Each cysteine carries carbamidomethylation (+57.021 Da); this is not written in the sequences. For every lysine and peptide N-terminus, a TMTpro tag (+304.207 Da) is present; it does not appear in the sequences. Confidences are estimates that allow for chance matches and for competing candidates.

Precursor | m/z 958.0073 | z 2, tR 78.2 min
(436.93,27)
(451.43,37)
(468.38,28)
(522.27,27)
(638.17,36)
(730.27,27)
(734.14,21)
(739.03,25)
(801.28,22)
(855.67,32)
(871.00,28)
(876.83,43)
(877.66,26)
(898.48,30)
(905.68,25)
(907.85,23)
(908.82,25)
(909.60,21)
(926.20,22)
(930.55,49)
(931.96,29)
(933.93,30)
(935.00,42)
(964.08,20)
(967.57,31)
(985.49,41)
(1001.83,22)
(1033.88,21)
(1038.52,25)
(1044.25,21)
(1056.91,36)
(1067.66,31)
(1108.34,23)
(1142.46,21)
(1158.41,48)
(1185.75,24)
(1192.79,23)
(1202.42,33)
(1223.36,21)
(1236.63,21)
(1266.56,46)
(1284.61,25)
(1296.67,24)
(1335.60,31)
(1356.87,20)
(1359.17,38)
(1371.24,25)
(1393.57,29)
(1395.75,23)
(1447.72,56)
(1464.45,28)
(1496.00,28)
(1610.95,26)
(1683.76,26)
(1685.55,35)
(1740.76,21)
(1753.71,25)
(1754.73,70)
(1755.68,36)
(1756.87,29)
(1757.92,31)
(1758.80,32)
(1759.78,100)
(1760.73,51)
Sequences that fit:
- YYVAESFNDAK (99%)
Mods: only the fixed ones; Monoisotopic mass: 1914.0020 Da; Intensity explained: 18%; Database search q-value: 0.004; Protein match: Phenylalanine-4-hydroxylase (Pah, P16331); Location: 386-396; Organism: Mus musculus; Precursor neutral mass: 1914.000 Da; Stretches of unproven order: A4-E5, F7-D9
Identified fragments: 451.43 = y1+, 468.38 = b1+, 522.27 = y2+, 730.27 = b3+, 898.48 = y5+, 930.55 = b5+, 985.49 = y6+, 1284.61 = y9+, 1393.57 = b9+, 1447.72 = y10+

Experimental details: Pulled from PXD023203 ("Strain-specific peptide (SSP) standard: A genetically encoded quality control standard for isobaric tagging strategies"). The sample comes from Mus musculus. Sample conditions: material: liver; mixed channels: liver from 8 mouse strains (129S1/SvImJ, A/J, C57BL/6J, CAST/EiJ, NOD/ShiLtJ, NZO/HlLtJ, PWK/PhJ, WSB/EiJ). The protease used was trypsin. Run on Orbitrap Eclipse, fragmented with CID. The fragment scans are low resolution (about ±0.5 m/z).